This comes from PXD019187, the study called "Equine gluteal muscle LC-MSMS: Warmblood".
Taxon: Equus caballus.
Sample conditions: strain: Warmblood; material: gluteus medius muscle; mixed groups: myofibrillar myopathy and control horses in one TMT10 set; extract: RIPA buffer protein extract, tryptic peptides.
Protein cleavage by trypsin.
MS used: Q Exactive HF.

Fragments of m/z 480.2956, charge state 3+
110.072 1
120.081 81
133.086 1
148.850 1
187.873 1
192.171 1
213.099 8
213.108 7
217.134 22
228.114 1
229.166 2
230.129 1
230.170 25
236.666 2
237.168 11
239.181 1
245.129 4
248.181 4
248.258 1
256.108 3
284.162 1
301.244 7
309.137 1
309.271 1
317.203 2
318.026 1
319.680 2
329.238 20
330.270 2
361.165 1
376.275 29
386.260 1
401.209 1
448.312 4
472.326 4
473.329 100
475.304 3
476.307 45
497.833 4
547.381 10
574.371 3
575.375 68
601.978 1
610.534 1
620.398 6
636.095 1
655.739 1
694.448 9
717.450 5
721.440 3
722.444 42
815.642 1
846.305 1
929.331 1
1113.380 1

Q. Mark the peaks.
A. 376.275 [y1], 473.329 [y2], 237.168 [y2^2], 620.398 [y3], 717.450 [y4], 329.238 [b1], 476.307 [b2], 575.375 [b3], 722.444 [b4], 301.244 [a1], 448.312 [a2], 547.381 [a3], 694.448 [a4], 217.134 [int(FP-CO)], 245.129 [int(FP)], 120.081 [imm F], 230.170 [tag ion]

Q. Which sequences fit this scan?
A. (+229.16)-VFVFPFPK(+229.16)
Est. probability: 99%

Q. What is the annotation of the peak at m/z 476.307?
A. m/z 476.307 represents b2, namely the first 2 residues (VF), charge 1+.

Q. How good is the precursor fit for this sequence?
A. -9.7 ppm, based on a calculated m/z of 480.3003.

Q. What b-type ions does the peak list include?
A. b1, b2, b3 and b4.

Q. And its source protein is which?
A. Fetuin B (FETUB, F6RRV1), residues 342 to 349.